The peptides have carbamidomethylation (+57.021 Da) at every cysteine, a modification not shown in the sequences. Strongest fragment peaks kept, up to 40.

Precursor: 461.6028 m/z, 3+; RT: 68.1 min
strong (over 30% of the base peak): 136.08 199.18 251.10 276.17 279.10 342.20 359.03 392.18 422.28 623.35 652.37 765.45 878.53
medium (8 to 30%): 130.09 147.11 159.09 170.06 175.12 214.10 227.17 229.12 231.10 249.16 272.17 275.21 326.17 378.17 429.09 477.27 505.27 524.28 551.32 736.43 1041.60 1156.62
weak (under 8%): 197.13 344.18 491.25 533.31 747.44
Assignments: 147.11 [y1]; 275.21 [y2]; 422.28 [y3]; 551.32 [y4]; 652.37 [y5]; 765.45 [y6]; 878.53 [y7]; 1041.60 [y8]; 1156.62 [y9]; 227.17 [b2]; 342.20 [b3]; 505.27 [b4]; 130.09 [y1-NH3]; 533.31 [y4-H2O]; 747.44 [y6-H2O]; 199.18 [a2]; 477.27 [a4]; 229.12 [ID internal]; 231.10 [TE internal]; 251.10 [DY-CO internal]; 276.17 [FK internal]; 279.10 [DY internal]; 326.17 [ITE-H2O internal]; 344.18 [ITE internal]; 378.17 [TEF internal]; 392.18 [IDY internal]; 491.25 [ITEF internal]; 136.08 [immonium Y]
First choice: IIDYIITEFKK, probability 0.99
Modified residues: none; Molecular formula: C67H107N13O18; Calculated mass: 1381.7857 Da; Intensity explained: 80%; Measured neutral mass: 1381.787 Da

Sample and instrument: Digestion was done with trypsin. The data come from Q Exactive.